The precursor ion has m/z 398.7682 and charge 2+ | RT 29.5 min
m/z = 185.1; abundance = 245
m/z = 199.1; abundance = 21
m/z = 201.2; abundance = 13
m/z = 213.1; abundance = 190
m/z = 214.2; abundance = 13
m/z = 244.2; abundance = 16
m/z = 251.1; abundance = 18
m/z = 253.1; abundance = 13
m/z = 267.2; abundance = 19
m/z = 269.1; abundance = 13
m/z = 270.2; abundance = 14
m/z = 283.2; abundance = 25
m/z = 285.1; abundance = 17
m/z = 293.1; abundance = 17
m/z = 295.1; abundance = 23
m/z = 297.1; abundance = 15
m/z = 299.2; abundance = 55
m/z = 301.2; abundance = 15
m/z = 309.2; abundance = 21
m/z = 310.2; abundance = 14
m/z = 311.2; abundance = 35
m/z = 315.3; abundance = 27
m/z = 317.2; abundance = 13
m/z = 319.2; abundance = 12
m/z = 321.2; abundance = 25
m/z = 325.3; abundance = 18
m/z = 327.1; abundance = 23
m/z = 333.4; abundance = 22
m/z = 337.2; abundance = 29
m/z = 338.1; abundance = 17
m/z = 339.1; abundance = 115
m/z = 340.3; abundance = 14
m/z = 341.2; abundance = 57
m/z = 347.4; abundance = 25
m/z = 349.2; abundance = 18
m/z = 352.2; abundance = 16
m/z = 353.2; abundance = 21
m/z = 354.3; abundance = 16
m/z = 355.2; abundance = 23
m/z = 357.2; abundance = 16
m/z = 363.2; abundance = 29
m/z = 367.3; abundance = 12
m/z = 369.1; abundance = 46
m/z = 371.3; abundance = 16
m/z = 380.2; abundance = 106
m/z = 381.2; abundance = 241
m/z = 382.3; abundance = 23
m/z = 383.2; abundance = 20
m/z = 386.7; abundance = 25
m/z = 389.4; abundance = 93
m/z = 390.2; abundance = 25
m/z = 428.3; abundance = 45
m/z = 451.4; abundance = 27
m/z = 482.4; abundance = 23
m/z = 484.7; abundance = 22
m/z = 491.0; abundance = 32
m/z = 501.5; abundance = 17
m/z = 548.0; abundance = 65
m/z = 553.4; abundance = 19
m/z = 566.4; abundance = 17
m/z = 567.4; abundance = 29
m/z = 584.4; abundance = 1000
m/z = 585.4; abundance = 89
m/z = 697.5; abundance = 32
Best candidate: VIGVLAPK [99%]
Mass error: +0.0 ppm
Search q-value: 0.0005
Annotated peaks: 315.3 [y3 +APK], 428.3 [y4 +L], 584.4 [y6 +GV], 697.5 [y7 +I], 213.1 [b2 +VI], 482.4 [b5 +GVL], 567.4 [y6-17], 185.1 [a2], 585.4 [y6 iso1]

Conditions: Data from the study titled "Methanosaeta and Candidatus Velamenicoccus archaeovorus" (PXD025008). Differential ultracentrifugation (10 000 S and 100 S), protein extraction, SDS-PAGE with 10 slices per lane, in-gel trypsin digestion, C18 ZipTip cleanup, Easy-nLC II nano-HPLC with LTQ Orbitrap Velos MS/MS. Recorded for this sample: run type: fraction series; organism: Methanosaeta and Candidatus Velamenicoccus archaeovorus (enrichment culture); material: cells; medium: methanogenic medium with limonene as carbon source; fraction: gel slice 02. Digestion of the proteins employed trypsin. Instrument and fragmentation method: LTQ Orbitrap Velos, CID. Expect fragment mass errors of up to 0.5 m/z.